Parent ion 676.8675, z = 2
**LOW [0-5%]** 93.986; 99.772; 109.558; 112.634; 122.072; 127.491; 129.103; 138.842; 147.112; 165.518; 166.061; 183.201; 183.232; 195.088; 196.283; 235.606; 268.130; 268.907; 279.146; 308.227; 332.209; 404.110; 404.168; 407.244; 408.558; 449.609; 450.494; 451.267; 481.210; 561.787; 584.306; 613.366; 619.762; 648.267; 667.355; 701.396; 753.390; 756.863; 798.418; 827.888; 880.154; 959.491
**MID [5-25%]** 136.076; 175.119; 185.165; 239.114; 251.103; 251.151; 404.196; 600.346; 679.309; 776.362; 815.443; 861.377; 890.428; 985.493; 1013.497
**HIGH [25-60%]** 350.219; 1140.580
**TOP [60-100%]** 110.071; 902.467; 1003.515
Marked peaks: 175.119 = y1; 600.346 = y5; 701.396 = y6; 815.443 = y7; 902.467 = y8; 1003.515 = y9; 1140.580 = y10; 350.219 = b3; 451.267 = b4; 753.390 = b7; 798.418 = y7-NH3; 561.787 = y10-H2O++; 332.209 = b3-H2O; 185.165 = a2; 239.114 = int. HT; 251.151 = int. IH; 110.071 = imm(H)
Assignment: VIHTSNTPTLNR
P(correct): 99%
Formula: C57H97N19O19 | Error: -0.3 ppm | Explained intensity: 67% | Cleavages seen: 7 of 11 | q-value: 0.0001 | Precursor neutral mass: 1351.720 Da

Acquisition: Organism of origin: Schistosoma mansoni. Sample details: material: esophageal fragment; time: adult, 45 days after mouse infection. For digestion, trypsin was used.